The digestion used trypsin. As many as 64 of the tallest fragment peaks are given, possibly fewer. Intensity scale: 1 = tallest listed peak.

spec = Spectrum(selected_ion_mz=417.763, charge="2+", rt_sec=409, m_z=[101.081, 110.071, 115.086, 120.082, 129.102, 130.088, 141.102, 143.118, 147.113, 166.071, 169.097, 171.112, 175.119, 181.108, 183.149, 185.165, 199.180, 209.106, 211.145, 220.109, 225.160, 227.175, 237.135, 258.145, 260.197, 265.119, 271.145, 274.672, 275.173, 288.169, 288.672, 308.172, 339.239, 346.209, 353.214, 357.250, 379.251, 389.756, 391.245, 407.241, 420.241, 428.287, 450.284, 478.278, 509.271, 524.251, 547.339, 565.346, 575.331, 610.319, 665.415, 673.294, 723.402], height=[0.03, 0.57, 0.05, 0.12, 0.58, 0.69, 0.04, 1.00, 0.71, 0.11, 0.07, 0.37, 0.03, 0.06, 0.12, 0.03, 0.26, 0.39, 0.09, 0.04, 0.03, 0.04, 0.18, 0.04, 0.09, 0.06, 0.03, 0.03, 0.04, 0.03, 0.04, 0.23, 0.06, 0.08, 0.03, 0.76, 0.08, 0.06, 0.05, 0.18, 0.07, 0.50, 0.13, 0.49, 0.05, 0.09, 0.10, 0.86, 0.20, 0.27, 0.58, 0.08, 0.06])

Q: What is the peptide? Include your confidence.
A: GLVHAPIK
Confidence: 0.99
Other candidates: none in contention

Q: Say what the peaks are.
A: 110.071 imm(H) | 129.102 y1-H2O | 130.088 y1-NH3 | 141.102 int AP-CO | 143.118 a2 | 147.113 y1 | 169.097 int AP | 171.112 b2 | 183.149 int PI-CO | 211.145 int PI | 237.135 int VH | 260.197 y2 | 288.169 b6^2 | 308.172 int VHA | 339.239 y3-H2O | 357.250 y3 | 407.241 b4 | 428.287 y4 | 450.284 a5 | 478.278 b5 | 547.339 a6 | 565.346 y5 | 575.331 b6
Likely interfering peptide: LITYAQK [z=2] - 227.175 b2 | 275.173 y2 | 346.209 y3 | 509.271 y4 | 610.319 y5 | 723.402 y6